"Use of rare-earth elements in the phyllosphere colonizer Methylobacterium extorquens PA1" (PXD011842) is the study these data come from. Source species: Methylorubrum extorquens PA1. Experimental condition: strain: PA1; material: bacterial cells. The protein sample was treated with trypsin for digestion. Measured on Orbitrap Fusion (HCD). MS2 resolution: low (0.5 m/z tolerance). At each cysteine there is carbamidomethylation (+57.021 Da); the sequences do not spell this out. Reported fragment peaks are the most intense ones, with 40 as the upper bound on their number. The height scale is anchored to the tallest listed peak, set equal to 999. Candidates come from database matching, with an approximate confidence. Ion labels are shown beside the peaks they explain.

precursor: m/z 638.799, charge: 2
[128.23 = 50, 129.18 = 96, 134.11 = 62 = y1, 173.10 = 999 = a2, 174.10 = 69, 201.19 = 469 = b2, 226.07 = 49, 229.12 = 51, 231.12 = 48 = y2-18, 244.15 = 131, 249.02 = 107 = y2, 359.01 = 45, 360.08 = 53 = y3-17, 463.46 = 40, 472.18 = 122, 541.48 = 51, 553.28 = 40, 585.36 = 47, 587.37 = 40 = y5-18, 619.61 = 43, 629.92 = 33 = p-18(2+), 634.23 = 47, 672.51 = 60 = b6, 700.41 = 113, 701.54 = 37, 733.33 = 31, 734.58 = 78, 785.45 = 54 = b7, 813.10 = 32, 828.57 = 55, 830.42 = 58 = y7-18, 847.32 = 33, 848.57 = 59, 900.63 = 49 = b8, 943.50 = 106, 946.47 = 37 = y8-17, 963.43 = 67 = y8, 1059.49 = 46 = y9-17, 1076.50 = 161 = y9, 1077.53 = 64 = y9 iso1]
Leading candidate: TVLDKDIDQDD
Match confidence: 0.99
Other candidates: none
Modifications: none; Share of listed intensity explained: 63%; Bonds covered: 7 of 10; Protein's organism: Methylorubrum extorquens; Precursor neutral mass: 1275.583 Da; Order taken from the database: T1-V2, D4-D6